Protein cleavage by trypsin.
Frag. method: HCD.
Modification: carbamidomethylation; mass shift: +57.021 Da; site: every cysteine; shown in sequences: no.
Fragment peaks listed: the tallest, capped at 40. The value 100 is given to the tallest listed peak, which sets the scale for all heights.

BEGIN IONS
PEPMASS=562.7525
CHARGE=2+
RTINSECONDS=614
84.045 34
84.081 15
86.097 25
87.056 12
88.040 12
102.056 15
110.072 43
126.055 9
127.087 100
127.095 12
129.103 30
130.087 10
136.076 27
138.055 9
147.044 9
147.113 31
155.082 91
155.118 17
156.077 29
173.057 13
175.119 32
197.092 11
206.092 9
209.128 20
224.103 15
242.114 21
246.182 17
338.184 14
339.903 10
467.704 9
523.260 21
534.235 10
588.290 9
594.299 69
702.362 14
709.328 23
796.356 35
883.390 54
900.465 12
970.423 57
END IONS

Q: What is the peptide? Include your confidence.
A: GPSSSDAGQYR (prob. 99%)

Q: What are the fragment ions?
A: y1 at 175.119 | y2 at 338.184 | y4 at 523.260 | y5 at 594.299 | y6 at 709.328 | y7 at 796.356 | y8 at 883.390 | y9 at 970.423 | b2 at 155.082 | b3 at 242.114 | b3-H2O at 224.103 | a2 at 127.087 | imm. Q-NH3 at 84.045 | imm. D at 88.040 | imm. Y at 136.076

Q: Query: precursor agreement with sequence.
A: The calculated m/z equals 562.7520; accordingly, the error equals +0.9 ppm.

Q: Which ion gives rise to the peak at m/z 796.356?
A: The signal at m/z 796.356 is annotated y7: the last 7 residues (SDAGQYR), charge 1+.

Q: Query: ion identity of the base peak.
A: Peak at m/z 127.087, assigned a2: the first 2 residues (GP), charge 1+, minus CO.

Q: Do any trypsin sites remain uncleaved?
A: No.